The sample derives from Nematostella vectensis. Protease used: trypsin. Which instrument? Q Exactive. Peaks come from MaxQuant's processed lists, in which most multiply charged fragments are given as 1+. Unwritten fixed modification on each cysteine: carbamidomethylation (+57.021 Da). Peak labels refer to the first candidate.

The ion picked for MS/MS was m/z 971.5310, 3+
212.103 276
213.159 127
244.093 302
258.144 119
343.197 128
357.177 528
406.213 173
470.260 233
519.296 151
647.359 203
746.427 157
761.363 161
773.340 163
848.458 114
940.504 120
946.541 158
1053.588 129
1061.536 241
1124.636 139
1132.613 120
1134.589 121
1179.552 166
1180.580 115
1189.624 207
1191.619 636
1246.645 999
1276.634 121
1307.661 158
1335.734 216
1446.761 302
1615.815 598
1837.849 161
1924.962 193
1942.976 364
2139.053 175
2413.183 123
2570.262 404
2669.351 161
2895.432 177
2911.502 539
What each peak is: 406.213 = y3+ +MQK | 519.296 = y4+ +L | 647.359 = y5+ +Q | 746.427 = y6+ +V | 946.541 = y8+ +SL | 1132.613 = y10+ +GE | 1189.624 = y11+ +G | 1246.645 = y12+ +G | 1446.761 = y14+ +SI | 244.093 = b2+ +NE | 357.177 = b3+ +L | 470.260 = b4+ +I | 940.504 = b9+ | 1053.588 = b10+ +L | 1124.636 = b11+ +A | 258.144 = y2-NH3+ | 1335.734 = b13-H2O+ | 213.159 = internal-LV | 343.197 = internal-QTL
Suggested sequence: NELIGKDGILAQTLSIGGGESLVQLMQK
Confidence: very high, 99%
PTMs: none; Calculated monoisotopic mass: 2911.5689 Da; Intensity explained: 47%; From protein: Lipoxygenase domain-containing protein (NEMVEDRAFT_v1g145353, A7T4A3); Residues whose order the peaks leave open: N1-E2, G5-I9, Q12-L14, S15-I16, G19-E20, S21-L22, M26-K28